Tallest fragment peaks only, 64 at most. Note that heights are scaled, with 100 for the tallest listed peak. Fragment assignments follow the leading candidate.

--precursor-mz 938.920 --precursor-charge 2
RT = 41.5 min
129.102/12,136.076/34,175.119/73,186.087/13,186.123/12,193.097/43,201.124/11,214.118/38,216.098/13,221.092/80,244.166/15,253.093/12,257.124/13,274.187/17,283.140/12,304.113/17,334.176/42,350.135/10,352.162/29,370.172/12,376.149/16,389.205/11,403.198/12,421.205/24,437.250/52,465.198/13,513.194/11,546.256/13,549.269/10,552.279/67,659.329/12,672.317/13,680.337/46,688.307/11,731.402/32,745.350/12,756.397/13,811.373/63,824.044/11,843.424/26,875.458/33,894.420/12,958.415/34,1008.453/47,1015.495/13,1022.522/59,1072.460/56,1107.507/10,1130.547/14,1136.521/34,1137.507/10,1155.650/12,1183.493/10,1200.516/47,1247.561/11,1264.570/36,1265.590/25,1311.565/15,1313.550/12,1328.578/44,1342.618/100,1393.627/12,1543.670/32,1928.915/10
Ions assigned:
175.119 → y1
274.187 → y2
437.250 → y3
552.279 → y4
680.337 → y5
811.373 → y6
958.415 → y7
1072.460 → y8
1200.516 → y9
1328.578 → y10
1543.670 → y12
221.092 → b2
334.176 → b3
421.205 → b4
549.269 → b5
894.420 → y7-CH4SO
1008.453 → y8-CH4SO
1136.521 → y9-CH4SO
1183.493 → y9-NH3
1264.570 → y10-CH4SO
1311.565 → y10-NH3
403.198 → b4-H2O
193.097 → a2
201.124 → int(LS)
216.098 → int(SQ)
257.124 → int(QQ)
136.076 → Y immonium
Match: GYLSQQQNM(+15.99)MQDYVR (firm)
Modifications: oxidation on M9
Theoretical neutral mass: 1875.8244 Da
Share of listed intensity explained: 58%
Bond coverage: 13 of 14
Order not fixed by the main ion series: G1-Y2

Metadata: The sample was prepared from Homo sapiens. Dissociation method: HCD.